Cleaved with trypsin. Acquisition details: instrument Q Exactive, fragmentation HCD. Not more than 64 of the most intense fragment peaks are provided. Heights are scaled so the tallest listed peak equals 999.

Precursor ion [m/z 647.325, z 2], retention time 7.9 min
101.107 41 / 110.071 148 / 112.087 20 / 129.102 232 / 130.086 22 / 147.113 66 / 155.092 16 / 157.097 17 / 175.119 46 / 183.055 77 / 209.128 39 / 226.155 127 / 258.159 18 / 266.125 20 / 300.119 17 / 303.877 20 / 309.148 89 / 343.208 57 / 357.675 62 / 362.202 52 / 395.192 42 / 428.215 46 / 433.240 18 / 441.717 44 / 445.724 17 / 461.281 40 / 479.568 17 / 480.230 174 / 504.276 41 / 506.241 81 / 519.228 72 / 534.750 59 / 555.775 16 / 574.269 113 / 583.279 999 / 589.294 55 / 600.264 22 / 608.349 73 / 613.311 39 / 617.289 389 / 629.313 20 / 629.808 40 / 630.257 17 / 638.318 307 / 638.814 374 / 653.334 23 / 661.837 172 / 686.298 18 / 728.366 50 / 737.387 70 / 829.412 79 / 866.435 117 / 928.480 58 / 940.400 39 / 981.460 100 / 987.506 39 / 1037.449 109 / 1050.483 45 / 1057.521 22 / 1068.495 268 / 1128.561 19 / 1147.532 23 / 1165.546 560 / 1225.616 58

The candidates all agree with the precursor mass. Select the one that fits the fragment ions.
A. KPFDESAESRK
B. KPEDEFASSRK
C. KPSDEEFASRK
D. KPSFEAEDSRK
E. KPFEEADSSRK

Selected: C, KPSDEEFASRK. Ion matches (b and y): 10 for A, 8 for B, 15 for C, 11 for D and 8 for E.

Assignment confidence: confident, 99%
Fragment matches: y1 (147.113), y4 (461.281), y5 (608.349), y6 (737.387), y7 (866.435), y8 (981.460), y9 (1068.495), y9++ (534.750), y10 (1165.546), y10++ (583.279), b2 (226.155), b4 (428.215), b6 (686.298), b10 (1147.532), b10++ (574.269), y1-H2O (129.102), y1-NH3 (130.086), y9-H2O (1050.483), b2-NH3 (209.128), a1 (101.107), prec-H2O++ (638.318), prec-NH3++ (638.814), internal-PSD (300.119), immonium R-NH3 (112.087)
Probably co-isolated: HRADHPPAEVTSHAASGAK [z=3] - y4 (362.202), y5 (433.240), b4 (480.230), y6 (504.276), b5 (617.289), y8 (728.366), y9 (829.412), y10 (928.480), y11 (1057.521), y12 (1128.561), y13 (1225.616)